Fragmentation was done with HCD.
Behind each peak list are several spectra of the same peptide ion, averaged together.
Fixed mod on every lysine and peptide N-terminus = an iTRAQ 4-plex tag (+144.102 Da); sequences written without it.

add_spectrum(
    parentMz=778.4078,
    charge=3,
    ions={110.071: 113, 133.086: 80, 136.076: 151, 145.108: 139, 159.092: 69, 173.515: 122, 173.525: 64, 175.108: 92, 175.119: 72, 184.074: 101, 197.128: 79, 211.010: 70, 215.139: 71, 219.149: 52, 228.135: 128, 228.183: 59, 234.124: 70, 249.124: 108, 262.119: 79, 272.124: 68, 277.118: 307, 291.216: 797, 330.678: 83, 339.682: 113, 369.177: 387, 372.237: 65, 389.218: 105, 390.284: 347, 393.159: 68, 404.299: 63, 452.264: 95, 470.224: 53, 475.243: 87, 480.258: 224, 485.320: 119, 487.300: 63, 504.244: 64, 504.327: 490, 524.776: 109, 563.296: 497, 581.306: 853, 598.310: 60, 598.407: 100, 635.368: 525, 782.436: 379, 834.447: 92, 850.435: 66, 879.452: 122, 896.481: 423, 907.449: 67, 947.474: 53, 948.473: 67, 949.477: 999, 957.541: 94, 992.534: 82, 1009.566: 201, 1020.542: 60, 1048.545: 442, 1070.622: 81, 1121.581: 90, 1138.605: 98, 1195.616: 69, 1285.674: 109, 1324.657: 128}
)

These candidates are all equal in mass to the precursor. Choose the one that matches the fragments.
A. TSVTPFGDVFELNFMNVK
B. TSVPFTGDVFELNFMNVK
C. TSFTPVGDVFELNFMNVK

Option C. In terms of matched b and y ions, the counts are 14 for A, 14 for B and 16 for C.

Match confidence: 99%
Peaks accounted for: 949.477: b8+, 581.306: b4+, 291.216: y1+, 635.368: y4+, 563.296: b4-H2O+, 504.327: y3+, 1048.545: b9+, 896.481: y6+, 369.177: internal PVGD, 782.436: y5+, 390.284: y2+, 277.118: internal FE, 480.258: b3+, 1009.566: y7+, 145.108: cleaved tag, 1324.657: b11+, 228.135: internal LN, 879.452: y6-NH3+, 1285.674: y9+, 249.124: internal FT, 1138.605: y8+, 452.264: a3+, 834.447: b7+, 1121.581: y8-NH3+, 992.534: y7-NH3+, 197.128: internal PV, 262.119: internal NF, 234.124: internal NF-CO, 1195.616: b10+, 272.124: internal VGD, 393.159: internal NFM, 504.244: internal FELN, 487.300: y3-NH3+, 1020.542: a9+